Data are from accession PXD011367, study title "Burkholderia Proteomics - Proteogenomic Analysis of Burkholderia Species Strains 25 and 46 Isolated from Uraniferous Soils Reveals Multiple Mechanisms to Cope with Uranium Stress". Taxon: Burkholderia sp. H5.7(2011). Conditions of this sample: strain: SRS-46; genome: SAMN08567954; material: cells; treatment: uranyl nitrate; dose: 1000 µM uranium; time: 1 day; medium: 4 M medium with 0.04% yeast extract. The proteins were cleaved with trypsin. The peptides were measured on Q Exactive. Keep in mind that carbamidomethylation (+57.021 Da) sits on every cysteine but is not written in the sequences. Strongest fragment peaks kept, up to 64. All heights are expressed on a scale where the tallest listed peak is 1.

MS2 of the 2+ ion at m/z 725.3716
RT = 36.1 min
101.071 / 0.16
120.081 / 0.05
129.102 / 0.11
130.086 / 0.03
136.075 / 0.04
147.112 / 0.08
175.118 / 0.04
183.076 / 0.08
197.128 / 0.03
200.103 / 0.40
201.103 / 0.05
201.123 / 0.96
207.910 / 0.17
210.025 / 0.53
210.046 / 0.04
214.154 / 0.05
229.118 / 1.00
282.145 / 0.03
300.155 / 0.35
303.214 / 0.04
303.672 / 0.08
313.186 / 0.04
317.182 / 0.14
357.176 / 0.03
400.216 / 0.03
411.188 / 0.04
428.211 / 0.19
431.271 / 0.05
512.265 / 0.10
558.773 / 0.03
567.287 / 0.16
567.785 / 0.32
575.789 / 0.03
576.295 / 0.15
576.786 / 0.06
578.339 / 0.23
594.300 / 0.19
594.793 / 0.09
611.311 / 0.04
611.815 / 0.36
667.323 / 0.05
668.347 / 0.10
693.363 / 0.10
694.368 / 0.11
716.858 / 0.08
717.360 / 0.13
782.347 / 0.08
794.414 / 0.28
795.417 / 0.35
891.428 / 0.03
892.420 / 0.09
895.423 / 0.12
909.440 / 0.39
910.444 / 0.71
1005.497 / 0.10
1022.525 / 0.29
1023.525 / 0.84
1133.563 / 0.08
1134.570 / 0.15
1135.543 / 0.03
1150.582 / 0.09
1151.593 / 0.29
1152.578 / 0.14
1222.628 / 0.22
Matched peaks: 147.112 (y1 +K), 303.214 (y2 +R), 431.271 (y3 +Q), 578.339 (y4 +F), 693.363 (y5 +D), 794.414 (y6 +T), 909.440 (y7 +D), 1022.525 (y8 +L), 1150.582 (y9 +Q), 575.789 (y9^2), 611.311 (y10^2 +A), 229.118 (b2 +DL), 300.155 (b3 +A), 428.211 (b4 +Q), 129.102 (y1-H2O), 130.086 (y1-NH3), 891.428 (y7-H2O), 892.420 (y7-NH3), 1005.497 (y8-NH3), 1133.563 (y9-NH3), 567.287 (y9-NH3^2), 282.145 (b3-H2O), 411.188 (b4-NH3), 201.123 (a2), 400.216 (a4), 716.858 (p-NH3^2), 200.103 (int. AQ), 313.186 (int. LAQ), 357.176 (int. QLD), 101.071 (imm. Q), 120.081 (imm. F), 717.360 (p-NH3^2 13C)
Possible peptides:
* DLAQLDTDFQRK [high, 99%]
Elemental formula: C62H100N18O22 | Calculated monoisotopic mass: 1448.7260 Da | Cleavages seen: 10 of 11 | Observed mass: 1448.729 Da